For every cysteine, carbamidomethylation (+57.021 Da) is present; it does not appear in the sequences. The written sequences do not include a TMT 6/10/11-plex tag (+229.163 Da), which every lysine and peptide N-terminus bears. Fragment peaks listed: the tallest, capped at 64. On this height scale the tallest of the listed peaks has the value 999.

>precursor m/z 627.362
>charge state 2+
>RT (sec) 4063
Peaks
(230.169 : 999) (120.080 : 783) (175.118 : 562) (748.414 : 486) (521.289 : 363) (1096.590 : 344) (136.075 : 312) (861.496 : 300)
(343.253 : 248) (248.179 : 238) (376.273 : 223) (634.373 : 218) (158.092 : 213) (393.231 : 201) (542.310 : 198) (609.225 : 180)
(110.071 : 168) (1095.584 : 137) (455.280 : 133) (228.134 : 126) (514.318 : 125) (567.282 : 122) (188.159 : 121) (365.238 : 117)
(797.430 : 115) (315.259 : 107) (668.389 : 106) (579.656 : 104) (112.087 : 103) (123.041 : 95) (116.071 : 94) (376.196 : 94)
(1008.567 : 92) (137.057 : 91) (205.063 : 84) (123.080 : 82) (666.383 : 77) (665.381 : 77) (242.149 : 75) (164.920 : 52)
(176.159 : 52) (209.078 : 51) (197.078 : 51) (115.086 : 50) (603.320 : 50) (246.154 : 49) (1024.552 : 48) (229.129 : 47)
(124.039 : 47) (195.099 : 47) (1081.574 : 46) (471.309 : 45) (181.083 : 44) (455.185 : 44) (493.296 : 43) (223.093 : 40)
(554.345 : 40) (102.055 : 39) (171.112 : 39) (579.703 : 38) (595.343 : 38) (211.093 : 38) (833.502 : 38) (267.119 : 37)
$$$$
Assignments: 175.118 y1+ +R, 246.154 y2+ +A, 393.231 b1+ +Y, 521.289 b2+ +Q, 634.373 b3+ +L, 748.414 b4+ +N, 861.496 b5+ +L, 1008.567 b6+ +F, 158.092 y1-NH3+, 229.129 y2-NH3+, 376.196 y3-NH3+, 603.320 y5-NH3+, 365.238 a1+, 493.296 a2+, 833.502 a5+, 228.134 int. LN, 242.149 int. QL, 112.087 imm. R-NH3, 120.080 imm. F, 136.075 imm. Y, 230.169 intact tag
Rank 1: YQLNLFAR, very strong
Elemental formula: C56[13C]4H93N14[15N]O14
Matched intensity: 56%
Order not fixed by the main ion series: none

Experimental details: Biological source: Mus musculus. Protein digestion was performed with trypsin. Instrument and fragmentation method: Q Exactive Plus, HCD.